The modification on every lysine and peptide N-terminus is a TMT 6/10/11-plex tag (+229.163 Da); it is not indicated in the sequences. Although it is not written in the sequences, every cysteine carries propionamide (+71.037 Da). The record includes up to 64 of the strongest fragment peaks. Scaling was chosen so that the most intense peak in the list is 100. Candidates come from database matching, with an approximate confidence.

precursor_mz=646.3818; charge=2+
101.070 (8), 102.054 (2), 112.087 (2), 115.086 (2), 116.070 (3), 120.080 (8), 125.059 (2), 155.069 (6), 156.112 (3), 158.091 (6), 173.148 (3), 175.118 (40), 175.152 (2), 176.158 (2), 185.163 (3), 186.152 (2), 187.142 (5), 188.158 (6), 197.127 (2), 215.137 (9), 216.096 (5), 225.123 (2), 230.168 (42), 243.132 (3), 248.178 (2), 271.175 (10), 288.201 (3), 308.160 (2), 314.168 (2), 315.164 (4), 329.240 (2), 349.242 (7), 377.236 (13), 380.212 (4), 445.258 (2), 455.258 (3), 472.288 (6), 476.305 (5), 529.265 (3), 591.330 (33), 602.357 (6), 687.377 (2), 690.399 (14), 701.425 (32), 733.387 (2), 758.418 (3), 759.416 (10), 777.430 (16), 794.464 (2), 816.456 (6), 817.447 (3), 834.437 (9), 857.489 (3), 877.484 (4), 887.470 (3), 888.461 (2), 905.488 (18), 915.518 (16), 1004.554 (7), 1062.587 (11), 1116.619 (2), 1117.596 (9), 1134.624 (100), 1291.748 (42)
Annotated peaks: 101.070 = Imm-Q, 112.087 = Imm-R-17, 120.080 = Imm-F, 158.091 = y1-17, 175.118 = y1, 216.096 = internal SQ, 230.168 = tag ion, 271.175 = y2-17, 288.201 = y2, 314.168 = internal VDV, 315.164 = internal VSQ, 349.242 = a1, 377.236 = b1, 476.305 = b2, 591.330 = b3, 602.357 = y5, 690.399 = b4, 701.425 = y6, 759.416 = b5-18, 777.430 = b5, 816.456 = y7, 887.470 = b6-18, 888.461 = b6-17, 905.488 = b6, 915.518 = y8, 1004.554 = b7, 1291.748 = precursor
ID: FVDVSQVIR
Probability correct: 99%
Mods: only the fixed ones; Calculated mass: 1290.7499 Da; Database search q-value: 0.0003; From protein: Glutathione hydrolase 1 proenzyme (Ggt1, Q60928); Protein's organism: Mus musculus; Precursor neutral mass: 1290.749 Da; Residues the ladder does not order: none

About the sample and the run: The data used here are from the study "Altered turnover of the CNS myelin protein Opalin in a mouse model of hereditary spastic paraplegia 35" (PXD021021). The material is from Mus musculus. The study asks how loss of fatty acid 2-hydroxylase (FA2H), the cause of spastic paraplegia 35, changes the protein make-up of central nervous system myelin. Brain myelin from wild-type and FA2H knockout mice aged 6, 13 and 17 months was compared by TMT-labelled quantitative proteomics. The sample: material: brain myelin; mixed conditions: wild type and FA2H knockout at 6, 13 and 17 months. Enzymatic digestion was performed using trypsin. Mass spectrometer: LTQ Orbitrap Velos. Fragment peaks have been charge-reduced to 1+ wherever their charge could be determined.